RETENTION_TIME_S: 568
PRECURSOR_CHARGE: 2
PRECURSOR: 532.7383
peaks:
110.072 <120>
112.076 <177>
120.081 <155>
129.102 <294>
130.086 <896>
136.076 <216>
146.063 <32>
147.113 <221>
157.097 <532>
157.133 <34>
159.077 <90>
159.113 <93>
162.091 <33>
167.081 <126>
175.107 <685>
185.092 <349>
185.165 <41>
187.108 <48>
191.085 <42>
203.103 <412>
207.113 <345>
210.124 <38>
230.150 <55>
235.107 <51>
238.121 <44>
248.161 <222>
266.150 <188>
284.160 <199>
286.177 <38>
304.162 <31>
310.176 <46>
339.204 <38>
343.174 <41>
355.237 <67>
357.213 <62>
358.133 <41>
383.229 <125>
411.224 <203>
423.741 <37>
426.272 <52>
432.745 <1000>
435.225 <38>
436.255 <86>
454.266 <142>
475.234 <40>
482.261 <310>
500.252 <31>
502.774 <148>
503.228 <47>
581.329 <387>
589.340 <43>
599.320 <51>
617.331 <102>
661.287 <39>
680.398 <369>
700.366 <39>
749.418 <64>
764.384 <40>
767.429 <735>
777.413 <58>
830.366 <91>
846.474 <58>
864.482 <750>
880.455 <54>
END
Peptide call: SFDNQYYK (prob. 0.90)
Molecular formula: C49H65N11O16
Monoisotopic mass: 1063.4611 Da
Precursor error: +0.9 ppm
Share of listed intensity explained: 21%
Bond coverage: 3 of 7
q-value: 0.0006
Species: Brachypodium distachyon
Fragment annotation:
immonium F	120.08
y1-H2O	129.10
y1-NH3	130.09
immonium Y	136.08
y1	147.11
a2	207.11
b2	235.11
y2	310.18
y6	830.37

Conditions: The sample derives from Brachypodium distachyon. Proteolytic enzyme: trypsin. Precursors were fragmented using HCD; instrument: Q Exactive HF.